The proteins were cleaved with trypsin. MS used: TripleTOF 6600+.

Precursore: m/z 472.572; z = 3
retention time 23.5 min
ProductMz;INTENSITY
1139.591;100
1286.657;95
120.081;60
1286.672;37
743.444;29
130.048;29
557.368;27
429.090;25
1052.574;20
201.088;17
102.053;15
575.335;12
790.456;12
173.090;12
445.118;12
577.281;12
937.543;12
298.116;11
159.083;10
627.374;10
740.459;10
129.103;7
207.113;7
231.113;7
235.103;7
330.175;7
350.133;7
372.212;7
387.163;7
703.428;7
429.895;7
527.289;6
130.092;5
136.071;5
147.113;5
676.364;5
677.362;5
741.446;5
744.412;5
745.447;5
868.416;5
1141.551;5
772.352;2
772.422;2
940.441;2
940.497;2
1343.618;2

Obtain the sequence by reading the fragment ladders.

The neutral mass of the precursor (m/z 472.572, 3+) is 1414.694 Da.

y series | from C-terminus | start H2O + H+ (19.018):
y1 147.113: +128.095 = K
y? 575.335: +428.222 = residues not identified by this step
y? 703.428: +128.093 = K
y? 790.456: +87.028 = S
y? 937.543: +147.087 = F
y? 1052.574: +115.031 = D
y? 1139.591: +87.017 = S
y? 1286.657: +147.066 = F
Last y -> MH+ (whole peptide): 129.04 = perhaps E

The b series goes from the N-terminus, and its starting value is a proton (1.007):
b1 130.048: +129.041 = perhaps E
b? 940.441: +810.393 = residues not identified by this step

Between the cleavages of b 940.441 and y 575.335, by the precursor mass: 99.07 = V
Between the cleavages of b 940.441 and y 147.113, by the precursor mass: 329.15 = residues not identified by this step

Reading, N- to C-terminus: (129.041 Da)FSDFSKV(329.15 Da)K (unresolved stretches are given as masses).

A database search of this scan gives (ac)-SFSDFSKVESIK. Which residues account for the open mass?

129.041: (ac)-S, 129.043 by calculation
329.15: ESI, 329.159 by calculation
The whole peptide comes to 1414.698 Da, against 1414.694 measured.

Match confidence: almost certain
Identified fragments:
| m/z | ion |
|---|---|
| 1139.59 | y10 |
| 1286.66 | y11 |
| 120.08 | immonium F |
| 130.05 | b1 |
| 1052.57 | y9 |
| 102.05 | a1 |
| 575.34 | y5 |
| 790.46 | y7 |
| 937.54 | y8 |
| 129.10 | y1-H2O |
| 350.13 | internal-FSD |
| 703.43 | y6 |
| 147.11 | y1 |
| 940.44 | b8 |